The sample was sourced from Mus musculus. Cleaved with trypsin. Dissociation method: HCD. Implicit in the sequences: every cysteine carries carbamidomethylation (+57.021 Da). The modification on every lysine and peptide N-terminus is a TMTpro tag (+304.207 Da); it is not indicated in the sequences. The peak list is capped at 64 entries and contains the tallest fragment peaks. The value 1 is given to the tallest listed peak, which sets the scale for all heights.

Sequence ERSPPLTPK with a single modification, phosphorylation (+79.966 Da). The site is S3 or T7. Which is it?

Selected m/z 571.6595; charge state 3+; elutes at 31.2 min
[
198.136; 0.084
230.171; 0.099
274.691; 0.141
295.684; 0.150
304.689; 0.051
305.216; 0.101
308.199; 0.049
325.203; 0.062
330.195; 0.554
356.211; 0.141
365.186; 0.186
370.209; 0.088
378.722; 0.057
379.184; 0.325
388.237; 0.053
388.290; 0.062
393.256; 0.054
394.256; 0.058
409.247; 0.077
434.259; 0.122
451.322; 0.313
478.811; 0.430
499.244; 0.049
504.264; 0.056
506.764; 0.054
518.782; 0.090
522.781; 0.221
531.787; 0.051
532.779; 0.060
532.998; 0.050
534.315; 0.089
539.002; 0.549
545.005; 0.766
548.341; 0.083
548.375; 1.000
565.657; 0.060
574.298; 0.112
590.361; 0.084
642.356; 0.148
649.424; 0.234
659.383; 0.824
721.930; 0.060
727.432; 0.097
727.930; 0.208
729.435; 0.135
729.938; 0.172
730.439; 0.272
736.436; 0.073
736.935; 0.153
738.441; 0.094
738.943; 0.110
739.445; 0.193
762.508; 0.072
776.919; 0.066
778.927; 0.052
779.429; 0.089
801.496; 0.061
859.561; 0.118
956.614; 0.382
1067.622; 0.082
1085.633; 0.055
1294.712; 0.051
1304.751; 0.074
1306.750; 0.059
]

So it is S3: ERS[Phospho]PPLTPK. Compatible with b3^2 at 379.184, y6^2 at 478.811 and y6 at 956.614: S3. Not compatible: T7.

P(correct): 99%
Peak assignments: y2^2 = 274.691 | b2^2 = 295.684 | tag ion = 305.216 | int(PPL) = 308.199 | b3-98^2 = 330.195 | b4-98^2 = 378.722 | b3^2 = 379.184 | int(PPLT) = 409.247 | b1 = 434.259 | y1 = 451.322 | y6^2 = 478.811 | b6^2 = 532.779 | b7-98^2 = 534.315 | parent-98^3 = 539.002 | y2 = 548.375 | parent-18^3 = 565.657 | b7-18^2 = 574.298 | b2 = 590.361 | y3 = 649.424 | b3-98 = 659.383 | y4 = 762.508 | y5 = 859.561 | y6 = 956.614 | b7-98 = 1067.622